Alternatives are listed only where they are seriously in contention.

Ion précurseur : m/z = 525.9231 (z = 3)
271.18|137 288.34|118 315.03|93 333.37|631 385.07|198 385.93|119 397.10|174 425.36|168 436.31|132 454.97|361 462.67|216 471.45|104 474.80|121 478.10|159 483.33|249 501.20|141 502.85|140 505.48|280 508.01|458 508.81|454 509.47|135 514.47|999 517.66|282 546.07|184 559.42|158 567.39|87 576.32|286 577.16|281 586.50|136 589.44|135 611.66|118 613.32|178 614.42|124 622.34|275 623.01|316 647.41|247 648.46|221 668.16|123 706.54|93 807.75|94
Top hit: LPTIWGTC(cam)ANEGTR
Conf.: confident, 99%
Close rivals: n/a
Mods: carbamidomethylation on C8
Elemental formula: C67H106N20O22S
Mass error: -2.3 ppm
Measured neutral mass: 1574.747 Da
Order not shown by the fragments: L1-I4, T7-C8, N10-E11, G12-R14
Peak annotations: y3 = 333.37, y8++ = 454.97, y5 = 576.32, b11++ = 622.34, y9++ = 483.33, y6 = 647.41, b4 = 425.36

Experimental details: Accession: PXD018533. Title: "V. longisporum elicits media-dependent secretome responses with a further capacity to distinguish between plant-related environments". The sample derives from Verticillium longisporum. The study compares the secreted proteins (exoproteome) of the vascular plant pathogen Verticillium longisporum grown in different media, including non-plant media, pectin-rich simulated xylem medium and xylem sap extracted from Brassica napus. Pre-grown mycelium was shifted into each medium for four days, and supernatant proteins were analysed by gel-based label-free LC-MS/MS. Proteolytic enzyme: trypsin. The instrument was LTQ Orbitrap Velos, and the fragmentation method was CID. Fragment tolerance: 0.5 m/z.